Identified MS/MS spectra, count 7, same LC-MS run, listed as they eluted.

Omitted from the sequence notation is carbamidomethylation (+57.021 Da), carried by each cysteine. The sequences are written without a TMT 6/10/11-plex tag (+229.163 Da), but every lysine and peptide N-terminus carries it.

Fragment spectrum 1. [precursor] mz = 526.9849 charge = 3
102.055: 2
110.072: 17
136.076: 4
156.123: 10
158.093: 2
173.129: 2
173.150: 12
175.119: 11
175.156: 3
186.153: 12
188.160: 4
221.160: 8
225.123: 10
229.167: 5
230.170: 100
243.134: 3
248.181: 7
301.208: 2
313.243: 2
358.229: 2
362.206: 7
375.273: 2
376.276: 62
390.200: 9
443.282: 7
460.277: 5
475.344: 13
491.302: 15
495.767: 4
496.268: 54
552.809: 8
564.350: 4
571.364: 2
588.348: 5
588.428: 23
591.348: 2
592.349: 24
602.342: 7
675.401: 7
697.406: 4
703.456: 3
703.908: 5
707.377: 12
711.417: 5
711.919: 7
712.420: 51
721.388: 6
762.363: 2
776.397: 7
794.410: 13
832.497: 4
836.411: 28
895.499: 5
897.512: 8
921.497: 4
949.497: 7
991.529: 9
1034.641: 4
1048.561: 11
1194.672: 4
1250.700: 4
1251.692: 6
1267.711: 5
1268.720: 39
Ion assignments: cleaved tag (230.17), y1 (376.28), b4(2+) (496.27), y3 (588.43), y2 (475.34), b1 (390.20), b4 (991.53), b5(2+) (552.81), a1 (362.21), b6(2+) (602.34), y5 (832.50), y4 (703.46), imm E (102.06)
Top candidate: CKEDLVK, secure, 99%

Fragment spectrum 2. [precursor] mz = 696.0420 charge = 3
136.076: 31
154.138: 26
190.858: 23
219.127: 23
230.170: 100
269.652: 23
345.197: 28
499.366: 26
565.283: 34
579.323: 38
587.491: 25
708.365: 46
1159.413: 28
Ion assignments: cleaved tag (230.17), y6 (708.37), y5 (579.32), b3 (565.28), imm Y (136.08), b1 (345.20)
Top candidate: DYGVLKEDEGIAYR, probable, 90%

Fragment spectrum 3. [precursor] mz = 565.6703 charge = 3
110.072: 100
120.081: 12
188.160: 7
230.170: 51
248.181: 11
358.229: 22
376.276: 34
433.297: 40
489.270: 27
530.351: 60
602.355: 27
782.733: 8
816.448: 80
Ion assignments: imm H (110.07), b5 (816.45), y3 (530.35), cleaved tag (230.17), y2 (433.30), y1 (376.28), b3 (602.36), b2 (489.27), b1 (358.23)
Top candidate: QMIVDVLHPGK, secure, 99%

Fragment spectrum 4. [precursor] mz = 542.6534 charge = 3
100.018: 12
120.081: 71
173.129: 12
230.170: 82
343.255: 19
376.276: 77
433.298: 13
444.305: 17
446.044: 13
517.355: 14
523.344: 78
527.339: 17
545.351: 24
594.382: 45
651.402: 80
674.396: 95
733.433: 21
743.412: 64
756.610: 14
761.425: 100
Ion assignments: b5 (761.43), b4 (674.40), cleaved tag (230.17), y4 (651.40), y2 (523.34), y1 (376.28), imm F (120.08), b5-18 (743.41), y3 (594.38), b3 (545.35), a5 (733.43), b1 (343.26), b3-18 (527.34), b2 (444.31), a3 (517.36)
Top candidate: LTTESLTGAFK, secure, 99%

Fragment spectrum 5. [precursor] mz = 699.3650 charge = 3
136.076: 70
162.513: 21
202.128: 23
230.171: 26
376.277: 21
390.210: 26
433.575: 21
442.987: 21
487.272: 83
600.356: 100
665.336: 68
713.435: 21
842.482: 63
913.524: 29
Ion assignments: b3 (600.36), b2 (487.27), imm Y (136.08), y5 (665.34), b5 (842.48), b6 (913.52), y3 (390.21), cleaved tag (230.17), b4 (713.44)
Top candidate: EQLIEAYNQLFQSQR, secure, 99%

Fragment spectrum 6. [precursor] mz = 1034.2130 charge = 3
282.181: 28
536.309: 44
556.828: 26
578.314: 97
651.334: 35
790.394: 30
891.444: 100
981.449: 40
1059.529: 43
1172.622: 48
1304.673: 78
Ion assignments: b6 (891.44), b3 (578.31), y9 (1304.67), b9 (1172.62), y2 (536.31), b8 (1059.53), y6 (981.45), y3 (651.33), b5 (790.39), internal PAL (282.18)
Top candidate: YNAPDTPALLQQAALPLLTNDDCK, probable, 90%

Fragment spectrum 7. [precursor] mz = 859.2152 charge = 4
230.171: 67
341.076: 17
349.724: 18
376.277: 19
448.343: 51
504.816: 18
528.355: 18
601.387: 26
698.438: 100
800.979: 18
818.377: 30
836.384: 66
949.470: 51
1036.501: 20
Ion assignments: y4 (698.44), cleaved tag (230.17), b6 (836.38), b7 (949.47), b6-18 (818.38), y3 (601.39), b8 (1036.50), y1 (376.28), y5(2+) (528.36), y4(2+) (349.72)
Top candidate: TESDSSISLDALDALSDTLGASKPPQK, probable, 90%

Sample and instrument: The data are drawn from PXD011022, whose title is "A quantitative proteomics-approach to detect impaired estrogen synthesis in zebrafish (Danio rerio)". Derived from Danio rerio. Conditions of this sample: material: testis; time: 21 days exposure. Protease used: trypsin. The experiment used Q Exactive as its mass spectrometer.